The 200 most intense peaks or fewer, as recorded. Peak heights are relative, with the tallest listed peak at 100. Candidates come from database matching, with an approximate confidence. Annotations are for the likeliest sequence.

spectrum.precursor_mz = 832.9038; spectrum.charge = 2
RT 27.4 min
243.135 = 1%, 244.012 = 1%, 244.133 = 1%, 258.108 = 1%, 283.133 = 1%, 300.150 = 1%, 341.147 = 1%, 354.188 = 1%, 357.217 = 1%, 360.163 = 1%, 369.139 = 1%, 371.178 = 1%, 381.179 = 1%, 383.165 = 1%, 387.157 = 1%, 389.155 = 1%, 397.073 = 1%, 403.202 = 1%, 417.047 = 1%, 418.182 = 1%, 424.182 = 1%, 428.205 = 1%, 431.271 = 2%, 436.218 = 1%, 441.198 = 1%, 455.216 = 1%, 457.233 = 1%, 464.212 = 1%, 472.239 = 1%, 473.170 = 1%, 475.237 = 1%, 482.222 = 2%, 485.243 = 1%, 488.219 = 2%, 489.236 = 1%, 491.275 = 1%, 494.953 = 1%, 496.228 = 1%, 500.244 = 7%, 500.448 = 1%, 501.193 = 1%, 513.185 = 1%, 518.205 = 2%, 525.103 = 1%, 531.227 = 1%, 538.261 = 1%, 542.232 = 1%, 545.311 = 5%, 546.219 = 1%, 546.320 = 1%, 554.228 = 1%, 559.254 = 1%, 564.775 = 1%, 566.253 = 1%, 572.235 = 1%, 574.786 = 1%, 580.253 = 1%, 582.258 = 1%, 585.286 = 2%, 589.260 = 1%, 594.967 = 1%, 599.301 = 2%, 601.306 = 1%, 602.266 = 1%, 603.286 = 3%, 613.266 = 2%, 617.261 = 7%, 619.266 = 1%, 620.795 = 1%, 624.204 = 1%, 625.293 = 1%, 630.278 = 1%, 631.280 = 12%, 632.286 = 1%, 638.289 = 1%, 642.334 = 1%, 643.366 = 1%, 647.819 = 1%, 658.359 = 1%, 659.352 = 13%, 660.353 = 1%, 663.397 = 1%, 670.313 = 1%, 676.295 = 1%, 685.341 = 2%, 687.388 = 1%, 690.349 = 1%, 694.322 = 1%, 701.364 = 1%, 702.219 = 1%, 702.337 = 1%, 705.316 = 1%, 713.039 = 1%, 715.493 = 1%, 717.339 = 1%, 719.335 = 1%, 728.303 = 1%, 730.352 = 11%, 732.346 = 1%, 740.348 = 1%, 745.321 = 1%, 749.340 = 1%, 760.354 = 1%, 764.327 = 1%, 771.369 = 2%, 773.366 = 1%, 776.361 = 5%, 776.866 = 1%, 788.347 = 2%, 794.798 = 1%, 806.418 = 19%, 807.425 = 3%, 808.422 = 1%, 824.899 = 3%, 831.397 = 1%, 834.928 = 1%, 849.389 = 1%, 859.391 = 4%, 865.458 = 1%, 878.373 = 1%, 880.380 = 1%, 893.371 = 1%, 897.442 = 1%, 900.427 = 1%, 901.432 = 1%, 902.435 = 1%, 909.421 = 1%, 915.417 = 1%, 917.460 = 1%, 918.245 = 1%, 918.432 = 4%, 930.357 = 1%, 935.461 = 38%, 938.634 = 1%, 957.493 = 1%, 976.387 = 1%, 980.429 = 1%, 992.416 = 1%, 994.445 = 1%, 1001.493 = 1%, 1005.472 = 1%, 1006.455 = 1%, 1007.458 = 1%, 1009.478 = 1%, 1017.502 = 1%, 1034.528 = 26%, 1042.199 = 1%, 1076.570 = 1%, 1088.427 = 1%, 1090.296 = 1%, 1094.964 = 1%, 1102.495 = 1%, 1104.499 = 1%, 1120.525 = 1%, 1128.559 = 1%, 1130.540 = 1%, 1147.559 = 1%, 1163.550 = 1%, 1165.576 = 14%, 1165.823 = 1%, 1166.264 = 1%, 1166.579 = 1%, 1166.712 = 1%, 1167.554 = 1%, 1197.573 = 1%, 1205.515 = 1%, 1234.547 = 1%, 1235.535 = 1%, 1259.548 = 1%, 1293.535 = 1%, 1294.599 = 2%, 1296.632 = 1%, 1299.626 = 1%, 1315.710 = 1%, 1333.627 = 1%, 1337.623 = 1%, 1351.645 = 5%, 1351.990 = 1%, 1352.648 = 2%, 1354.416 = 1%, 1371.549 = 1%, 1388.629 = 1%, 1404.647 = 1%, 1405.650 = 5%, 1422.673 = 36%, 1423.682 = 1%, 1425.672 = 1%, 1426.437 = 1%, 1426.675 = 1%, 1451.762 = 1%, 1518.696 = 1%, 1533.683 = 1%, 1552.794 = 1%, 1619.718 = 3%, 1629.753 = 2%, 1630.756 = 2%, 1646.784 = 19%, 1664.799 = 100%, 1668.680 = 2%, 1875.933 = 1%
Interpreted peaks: 431.27: y4, 545.31: y5, 659.35: y6, 806.42: y7, 935.46: y8, 1034.53: y9, 1165.58: y10, 1294.60: y11, 647.82: y11²⁺, 1351.65: y12, 1422.67: y13, 776.36: y14²⁺, 243.14: b2, 500.24: b5, 631.28: b6, 730.35: b7, 859.39: b8, 1006.46: b9, 1234.55: b11, 1518.70: b14, 357.22: y3-NH3, 642.33: y6-NH3, 917.46: y8-H2O, 918.43: y8-NH3, 1017.50: y9-NH3, 1147.56: y10-H2O, 574.79: y10-NH3²⁺, 1333.63: y12-H2O, 1404.65: y13-H2O, 1405.65: y13-NH3, 1533.68: y14-H2O, 482.22: b5-H2O, 613.27: b6-H2O, 1102.50: b10-H2O, 472.24: a5, 603.29: a6, 831.40: a8, 1664.80: precursor, 258.11: internal Q[Deamidated]AG, 360.16: internal EMV, 632.29: b6 isotope, 660.35: y6 isotope, 776.87: y14²⁺ isotope, 807.43: y7 isotope, 808.42: y7 2nd isotope, 1007.46: b9 isotope, 1166.58: y10 isotope, 1352.65: y12 isotope, 1423.68: y13 isotope
Suggested sequence: IQ[Deamidated]AGEMVEFNNGNIK
P(correct): 0.98
PTMs: deamidation on Q2
Molecular formula: C71H113N19O25S
Intensity explained: 73%
Bond coverage: 12 of 14
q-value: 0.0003
From protein: ATP synthase subunit alpha (atp1, A0A222AK68)
Observed mass: 1663.793 Da
Order taken from the database: G12-I14

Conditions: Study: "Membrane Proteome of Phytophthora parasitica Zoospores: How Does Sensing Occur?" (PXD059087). Derived from Phytophthora nicotianae. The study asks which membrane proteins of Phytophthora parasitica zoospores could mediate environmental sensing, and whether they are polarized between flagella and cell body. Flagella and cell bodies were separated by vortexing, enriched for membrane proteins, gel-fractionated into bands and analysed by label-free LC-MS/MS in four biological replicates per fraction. The protease used was trypsin. The experiment used timsTOF Pro as its mass spectrometer.